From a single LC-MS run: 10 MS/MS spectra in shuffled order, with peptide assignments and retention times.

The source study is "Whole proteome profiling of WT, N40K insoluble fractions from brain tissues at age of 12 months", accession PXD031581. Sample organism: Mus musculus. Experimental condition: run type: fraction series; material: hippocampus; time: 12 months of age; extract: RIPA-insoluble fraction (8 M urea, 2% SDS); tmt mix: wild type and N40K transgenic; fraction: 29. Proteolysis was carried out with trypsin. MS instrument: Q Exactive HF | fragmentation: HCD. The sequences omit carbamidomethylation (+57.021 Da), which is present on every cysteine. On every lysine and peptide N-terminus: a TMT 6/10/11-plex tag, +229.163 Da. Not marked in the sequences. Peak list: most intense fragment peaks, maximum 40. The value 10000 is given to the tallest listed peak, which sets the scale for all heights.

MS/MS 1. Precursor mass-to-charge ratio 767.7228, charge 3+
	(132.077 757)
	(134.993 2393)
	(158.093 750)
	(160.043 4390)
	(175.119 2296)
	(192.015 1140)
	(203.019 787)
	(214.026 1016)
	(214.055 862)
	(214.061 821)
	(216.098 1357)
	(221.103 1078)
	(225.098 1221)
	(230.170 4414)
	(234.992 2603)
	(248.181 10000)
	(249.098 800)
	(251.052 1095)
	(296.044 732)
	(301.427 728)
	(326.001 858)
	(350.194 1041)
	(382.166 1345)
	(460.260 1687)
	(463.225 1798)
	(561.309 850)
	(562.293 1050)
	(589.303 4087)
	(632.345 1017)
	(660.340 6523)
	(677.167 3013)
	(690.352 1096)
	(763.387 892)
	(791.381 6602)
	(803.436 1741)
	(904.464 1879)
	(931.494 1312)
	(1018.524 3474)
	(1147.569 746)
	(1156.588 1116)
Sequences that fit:
* TEEAMLNQHSQLQVSSNR (confidence 99%)
Assignments: y1 = 175.119, y4 = 463.225, y5 = 562.293, y6 = 690.352, y7 = 803.436, y8 = 931.494, b2 = 460.260, b3 = 589.303, b4 = 660.340, b5 = 791.381, b6 = 904.464, y1-NH3 = 158.093, a3 = 561.309, a4 = 632.345, a5 = 763.387, internal-SQ = 216.098, internal-HS = 225.098, tag ion = 230.170
RT (min): 36.6

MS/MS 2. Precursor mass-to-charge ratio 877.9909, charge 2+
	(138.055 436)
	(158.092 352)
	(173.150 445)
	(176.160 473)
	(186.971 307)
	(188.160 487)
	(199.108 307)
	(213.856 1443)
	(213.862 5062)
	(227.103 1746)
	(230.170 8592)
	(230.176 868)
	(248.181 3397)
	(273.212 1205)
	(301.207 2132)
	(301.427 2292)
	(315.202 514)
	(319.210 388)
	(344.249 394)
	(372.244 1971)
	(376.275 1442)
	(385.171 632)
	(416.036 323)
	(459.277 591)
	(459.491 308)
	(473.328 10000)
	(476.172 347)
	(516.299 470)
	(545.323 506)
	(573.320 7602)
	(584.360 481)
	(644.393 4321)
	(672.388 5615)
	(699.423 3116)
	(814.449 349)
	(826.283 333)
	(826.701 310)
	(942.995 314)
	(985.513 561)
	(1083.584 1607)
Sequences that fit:
* AASGGVPESAPEPK (confidence 99%)
Assignments: y1 = 376.275, y2 = 473.328, y4 = 699.423, y8 = 1083.584, b1 = 301.207, b2 = 372.244, b3 = 459.277, b4 = 516.299, b5 = 573.320, b6 = 672.388, b9 = 985.513, y3-H2O = 584.360, a1 = 273.212, a2 = 344.249, a5 = 545.323, a6 = 644.393, internal-PE-CO = 199.108, internal-PE = 227.103, internal-PESA = 385.171, tag ion = 230.170
RT (min): 32.7

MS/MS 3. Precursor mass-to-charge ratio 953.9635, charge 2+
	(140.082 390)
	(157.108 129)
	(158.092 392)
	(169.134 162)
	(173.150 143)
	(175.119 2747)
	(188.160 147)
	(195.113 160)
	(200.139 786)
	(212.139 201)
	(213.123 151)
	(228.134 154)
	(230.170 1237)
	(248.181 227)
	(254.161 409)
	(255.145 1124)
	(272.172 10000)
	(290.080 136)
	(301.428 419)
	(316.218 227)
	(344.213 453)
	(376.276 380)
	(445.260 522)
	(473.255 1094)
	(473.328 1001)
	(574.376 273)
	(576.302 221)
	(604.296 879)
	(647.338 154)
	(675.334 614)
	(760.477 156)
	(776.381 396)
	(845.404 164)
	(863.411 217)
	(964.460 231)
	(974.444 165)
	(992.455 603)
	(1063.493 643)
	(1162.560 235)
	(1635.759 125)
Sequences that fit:
* NEMATSEAVMGLGDPR (confidence 99%)
Assignments: y1 = 175.119, y2 = 272.172, b1 = 344.213, b2 = 473.255, b3 = 604.296, b4 = 675.334, b5 = 776.381, b6 = 863.411, b7 = 992.455, b8 = 1063.493, b9 = 1162.560, b14 = 1635.759, y1-H2O = 157.108, y1-NH3 = 158.092, y2-H2O = 254.161, y2-NH3 = 255.145, b6-H2O = 845.404, b7-H2O = 974.444, a1 = 316.218, a2 = 445.260, a3 = 576.302, a4 = 647.338, a7 = 964.460, internal-GLG = 228.134, tag ion = 230.170
RT (min): 61.4

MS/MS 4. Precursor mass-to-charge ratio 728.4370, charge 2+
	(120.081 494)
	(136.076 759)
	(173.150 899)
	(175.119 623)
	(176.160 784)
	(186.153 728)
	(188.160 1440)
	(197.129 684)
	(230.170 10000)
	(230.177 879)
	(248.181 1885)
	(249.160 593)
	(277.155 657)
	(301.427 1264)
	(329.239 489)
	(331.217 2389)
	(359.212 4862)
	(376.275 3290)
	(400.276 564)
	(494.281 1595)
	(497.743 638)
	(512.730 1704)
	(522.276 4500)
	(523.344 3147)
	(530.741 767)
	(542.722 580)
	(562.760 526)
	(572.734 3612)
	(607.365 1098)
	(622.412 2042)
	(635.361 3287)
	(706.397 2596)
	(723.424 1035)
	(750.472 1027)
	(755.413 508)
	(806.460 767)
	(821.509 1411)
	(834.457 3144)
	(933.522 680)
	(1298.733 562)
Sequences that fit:
* EYLAQVFK (confidence 99%)
Assignments: y1 = 376.275, y2 = 523.344, y3 = 622.412, y4 = 750.472, y5 = 821.509, b1 = 359.212, b2 = 522.276, b3 = 635.361, b4 = 706.397, b5 = 834.457, b6 = 933.522, a1 = 331.217, a2 = 494.281, a3 = 607.365, a5 = 806.460, internal-YL-CO = 249.160, internal-YL = 277.155, Imm-F = 120.081, Imm-Y = 136.076, tag ion = 230.170
RT (min): 82.9

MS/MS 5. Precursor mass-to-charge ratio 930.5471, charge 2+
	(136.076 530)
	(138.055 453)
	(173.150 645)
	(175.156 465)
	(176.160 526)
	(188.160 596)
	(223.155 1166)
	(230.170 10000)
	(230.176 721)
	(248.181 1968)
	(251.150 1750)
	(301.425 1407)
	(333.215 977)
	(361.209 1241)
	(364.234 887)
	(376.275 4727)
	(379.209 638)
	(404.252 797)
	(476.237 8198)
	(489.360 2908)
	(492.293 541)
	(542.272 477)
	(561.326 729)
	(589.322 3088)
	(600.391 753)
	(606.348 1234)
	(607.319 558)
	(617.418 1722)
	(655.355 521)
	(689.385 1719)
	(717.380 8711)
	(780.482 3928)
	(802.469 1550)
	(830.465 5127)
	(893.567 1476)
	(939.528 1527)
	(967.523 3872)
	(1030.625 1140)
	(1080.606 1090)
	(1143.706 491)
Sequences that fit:
* MDLQLHIYQLK (confidence 99%)
Assignments: y1 = 376.275, y2 = 489.360, y3 = 617.418, y4 = 780.482, y5 = 893.567, y6 = 1030.625, y7 = 1143.706, b1 = 361.209, b2 = 476.237, b3 = 589.322, b4 = 717.380, b5 = 830.465, b6 = 967.523, b7 = 1080.606, y3-NH3 = 600.391, a1 = 333.215, a3 = 561.326, a4 = 689.385, a5 = 802.469, a6 = 939.528, internal-LH-CO = 223.155, internal-LH = 251.150, internal-LHI = 364.234, internal-QLH = 379.209, internal-LQLH = 492.293, internal-HIYQ = 542.272, Imm-Y = 136.076, tag ion = 230.170
RT (min): 89.2

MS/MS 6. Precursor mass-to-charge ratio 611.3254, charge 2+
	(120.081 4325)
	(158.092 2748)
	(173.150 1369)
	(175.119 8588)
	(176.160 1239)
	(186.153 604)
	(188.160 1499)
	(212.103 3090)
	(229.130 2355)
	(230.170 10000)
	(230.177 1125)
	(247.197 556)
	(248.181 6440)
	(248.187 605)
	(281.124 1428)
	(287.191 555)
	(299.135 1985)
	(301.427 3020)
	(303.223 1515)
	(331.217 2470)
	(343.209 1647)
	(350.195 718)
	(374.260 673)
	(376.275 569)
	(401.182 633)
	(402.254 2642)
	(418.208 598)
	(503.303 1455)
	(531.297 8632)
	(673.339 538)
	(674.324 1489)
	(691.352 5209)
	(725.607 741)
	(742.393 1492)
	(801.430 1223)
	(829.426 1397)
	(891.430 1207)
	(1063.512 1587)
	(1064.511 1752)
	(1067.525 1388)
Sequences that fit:
* TAEPNSFAR (confidence 99%)
Assignments: y1 = 175.119, y6 = 691.352, y8 = 891.430, b1 = 331.217, b2 = 402.254, b3 = 531.297, b5 = 742.393, b6 = 829.426, y1-NH3 = 158.092, y2-NH3 = 229.130, y6-H2O = 673.339, y6-NH3 = 674.324, a1 = 303.223, a2 = 374.260, a3 = 503.303, a6 = 801.430, internal-PN = 212.103, internal-PNS-H2O = 281.124, internal-PNS = 299.135, Imm-F = 120.081, tag ion = 230.170
RT (min): 24.1

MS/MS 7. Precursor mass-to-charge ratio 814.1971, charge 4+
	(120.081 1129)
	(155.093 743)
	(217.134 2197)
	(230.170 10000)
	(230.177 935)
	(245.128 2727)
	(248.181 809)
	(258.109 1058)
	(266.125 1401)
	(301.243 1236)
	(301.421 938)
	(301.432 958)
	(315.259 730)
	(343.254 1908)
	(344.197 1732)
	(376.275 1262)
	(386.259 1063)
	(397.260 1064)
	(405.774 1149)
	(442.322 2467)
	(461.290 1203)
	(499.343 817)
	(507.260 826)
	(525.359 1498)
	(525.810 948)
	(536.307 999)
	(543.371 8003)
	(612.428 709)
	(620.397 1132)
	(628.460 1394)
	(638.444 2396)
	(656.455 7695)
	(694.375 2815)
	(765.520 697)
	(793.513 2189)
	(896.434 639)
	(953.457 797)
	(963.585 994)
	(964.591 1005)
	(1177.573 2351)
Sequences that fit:
* IVTIHQEPFVYVKPTM[Oxidation]SDGTCK (confidence 99%)
Assignments: y1 = 376.275, y2 = 536.307, y4 = 694.375, y6 = 896.434, b1 = 343.254, b2 = 442.322, b3 = 543.371, b4 = 656.455, b5 = 793.513, b5^2+ = 397.260, b6^2+ = 461.290, b7^2+ = 525.810, y9-CH4SO = 1177.573, b3-H2O = 525.359, b4-H2O = 638.444, a1 = 315.259, a4 = 628.460, a5 = 765.520, internal-PF-CO = 217.134, internal-PF = 245.128, internal-QE = 258.109, internal-HQ = 266.125, internal-PFV = 344.197, internal-PFVY = 507.260, internal-YVK = 620.397, internal-PFVYVK = 963.585, Imm-F = 120.081, tag ion = 230.170, internal-PFVYVK M+1 = 964.591
RT (min): 84.7

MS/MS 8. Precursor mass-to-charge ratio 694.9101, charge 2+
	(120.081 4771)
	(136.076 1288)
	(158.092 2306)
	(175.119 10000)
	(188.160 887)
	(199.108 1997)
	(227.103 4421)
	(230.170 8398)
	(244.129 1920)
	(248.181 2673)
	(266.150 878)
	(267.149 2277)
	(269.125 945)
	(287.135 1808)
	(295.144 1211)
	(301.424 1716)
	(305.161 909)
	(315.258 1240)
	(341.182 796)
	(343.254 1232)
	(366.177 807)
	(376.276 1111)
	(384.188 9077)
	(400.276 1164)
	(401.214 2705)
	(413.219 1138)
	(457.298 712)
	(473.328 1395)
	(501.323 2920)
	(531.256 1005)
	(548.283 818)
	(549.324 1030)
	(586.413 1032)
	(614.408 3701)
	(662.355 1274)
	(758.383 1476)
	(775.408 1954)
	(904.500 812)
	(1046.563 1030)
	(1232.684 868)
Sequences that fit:
* LGTLPPAFSTR (confidence 99%)
Assignments: y1 = 175.119, y7 = 775.408, y10 = 1046.563, b1 = 343.254, b2 = 400.276, b3 = 501.323, b4 = 614.408, y1-NH3 = 158.092, y7-NH3 = 758.383, a1 = 315.258, a3 = 473.328, a4 = 586.413, internal-PPA = 266.150, internal-PPAF = 413.219, Imm-F = 120.081, tag ion = 230.170
RT (min): 73.7

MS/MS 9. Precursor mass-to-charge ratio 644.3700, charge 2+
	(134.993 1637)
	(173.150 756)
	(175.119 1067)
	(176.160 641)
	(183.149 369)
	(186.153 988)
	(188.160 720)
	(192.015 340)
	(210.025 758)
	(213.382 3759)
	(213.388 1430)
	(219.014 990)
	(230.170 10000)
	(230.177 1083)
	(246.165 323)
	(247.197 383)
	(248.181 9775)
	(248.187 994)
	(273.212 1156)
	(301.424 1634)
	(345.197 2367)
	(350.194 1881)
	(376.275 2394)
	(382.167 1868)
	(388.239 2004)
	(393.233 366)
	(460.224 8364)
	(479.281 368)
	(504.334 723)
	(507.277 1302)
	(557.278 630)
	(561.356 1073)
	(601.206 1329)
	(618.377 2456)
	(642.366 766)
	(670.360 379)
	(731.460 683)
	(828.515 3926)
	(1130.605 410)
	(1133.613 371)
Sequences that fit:
* DDPLGGQK (confidence 99%)
Assignments: y1 = 376.275, y2 = 504.334, y3 = 561.356, y4 = 618.377, y5 = 731.460, y6 = 828.515, b1 = 345.197, b2 = 460.224, b3 = 557.278, b4 = 670.360, a4 = 642.366, tag ion = 230.170
RT (min): 31.7

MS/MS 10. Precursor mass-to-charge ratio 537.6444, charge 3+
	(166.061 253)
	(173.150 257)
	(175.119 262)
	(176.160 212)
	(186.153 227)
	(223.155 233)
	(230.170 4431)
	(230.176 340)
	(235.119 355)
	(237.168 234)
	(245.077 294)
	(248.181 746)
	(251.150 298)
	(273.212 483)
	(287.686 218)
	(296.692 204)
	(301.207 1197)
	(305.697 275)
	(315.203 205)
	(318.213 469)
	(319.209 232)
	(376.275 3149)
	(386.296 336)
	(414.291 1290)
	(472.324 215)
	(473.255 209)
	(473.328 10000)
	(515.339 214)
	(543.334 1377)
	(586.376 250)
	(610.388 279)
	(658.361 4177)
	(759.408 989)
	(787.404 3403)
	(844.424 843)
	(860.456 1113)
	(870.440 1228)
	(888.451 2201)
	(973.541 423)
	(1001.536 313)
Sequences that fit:
* ALEDETLHPK (confidence 99%)
Assignments: y1 = 376.275, y2 = 473.328, y2^2+ = 237.168, y3 = 610.388, y3^2+ = 305.697, b1 = 301.207, b2 = 414.291, b3 = 543.334, b4 = 658.361, b5 = 787.404, b6 = 888.451, b7 = 1001.536, b6-H2O = 870.440, a1 = 273.212, a2 = 386.296, a3 = 515.339, a5 = 759.408, a6 = 860.456, a7 = 973.541, internal-LH-CO = 223.155, internal-HP = 235.119, internal-ED = 245.077, internal-LH = 251.150, tag ion = 230.170
RT (min): 37.0